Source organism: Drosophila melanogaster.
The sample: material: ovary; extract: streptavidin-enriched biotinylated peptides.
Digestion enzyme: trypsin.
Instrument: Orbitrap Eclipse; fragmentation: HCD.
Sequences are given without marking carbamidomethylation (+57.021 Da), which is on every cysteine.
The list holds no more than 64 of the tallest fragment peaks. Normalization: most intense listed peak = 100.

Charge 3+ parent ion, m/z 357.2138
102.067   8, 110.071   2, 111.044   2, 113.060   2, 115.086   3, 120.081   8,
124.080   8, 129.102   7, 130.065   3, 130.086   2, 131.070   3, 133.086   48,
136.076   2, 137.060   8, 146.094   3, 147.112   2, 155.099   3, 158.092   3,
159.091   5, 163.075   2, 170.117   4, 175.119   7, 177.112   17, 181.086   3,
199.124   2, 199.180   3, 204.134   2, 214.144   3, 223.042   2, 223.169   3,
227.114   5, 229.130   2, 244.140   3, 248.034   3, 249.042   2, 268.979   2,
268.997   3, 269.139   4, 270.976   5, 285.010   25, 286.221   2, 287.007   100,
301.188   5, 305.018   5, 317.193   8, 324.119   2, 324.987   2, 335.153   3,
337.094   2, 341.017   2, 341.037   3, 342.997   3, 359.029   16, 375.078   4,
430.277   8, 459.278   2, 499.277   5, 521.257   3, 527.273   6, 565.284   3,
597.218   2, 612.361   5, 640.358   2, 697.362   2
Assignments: 158.092 y(1)-17 | 159.091 W immonium | 175.119 y(1) | 227.114 b(2)-17 | 229.130 y(2)-17 | 244.140 b(2) | 317.193 y(3) | 430.277 y(4) | 499.277 a(4) | 527.273 b(4) | 612.361 a(5) | 640.358 b(5)
Candidate sequences:
#1 SRPWLLAAR | 85%
Mods: none
Molecular formula: C49H80N16O11
Theoretical neutral mass: 1068.6192 Da
Cleavages seen: 5 of 8
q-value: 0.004
Taxon: Drosophila melanogaster
Measured neutral mass: 1068.620 Da
Peptide ends: one end was not made by the enzyme